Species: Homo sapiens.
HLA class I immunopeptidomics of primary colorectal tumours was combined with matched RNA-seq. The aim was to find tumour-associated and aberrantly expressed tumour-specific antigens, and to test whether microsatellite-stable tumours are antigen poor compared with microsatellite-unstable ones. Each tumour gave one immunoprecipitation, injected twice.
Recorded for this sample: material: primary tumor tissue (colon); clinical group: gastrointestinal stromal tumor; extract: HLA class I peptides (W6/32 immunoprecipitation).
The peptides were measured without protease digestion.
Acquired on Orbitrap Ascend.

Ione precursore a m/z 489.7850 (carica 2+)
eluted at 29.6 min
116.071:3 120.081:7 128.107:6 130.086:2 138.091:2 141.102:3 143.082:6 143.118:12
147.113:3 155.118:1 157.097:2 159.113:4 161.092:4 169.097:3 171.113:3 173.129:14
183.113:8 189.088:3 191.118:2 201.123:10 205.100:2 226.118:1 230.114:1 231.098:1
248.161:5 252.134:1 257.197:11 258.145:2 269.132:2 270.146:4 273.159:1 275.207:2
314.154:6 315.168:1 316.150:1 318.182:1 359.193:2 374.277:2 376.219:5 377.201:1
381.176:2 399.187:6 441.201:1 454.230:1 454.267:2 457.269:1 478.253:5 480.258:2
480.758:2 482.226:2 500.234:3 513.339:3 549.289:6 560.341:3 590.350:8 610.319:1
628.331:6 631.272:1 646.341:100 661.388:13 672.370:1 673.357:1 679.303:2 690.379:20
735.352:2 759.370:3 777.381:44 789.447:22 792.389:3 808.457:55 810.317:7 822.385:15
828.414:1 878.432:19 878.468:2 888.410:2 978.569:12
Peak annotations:
808.457  y7
661.388  y6
143.118  a2
978.569  p
257.197  y2-H2O
590.350  y5
120.081  imm F
171.113  b2
147.113  y1
130.086  y1-NH3
454.267  y8++
374.277  y3
275.207  y2
318.182  b3
316.150  int SEV
ID: AVFASEVKK (confidence 99%)
Mods: none; Error: +0.9 ppm; Explained intensity: 25%; Backbone bonds with an ion: 7 of 8; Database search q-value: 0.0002; Protein's organism: Homo sapiens; Observed mass: 977.555 Da
Looks chimeric with: VTMPATETK/2 at m/z 489.25, with b2 201.123, y2 248.161, y3 377.201, y4 478.253, y5 549.289, y6 646.341, y7 777.381, y8 878.432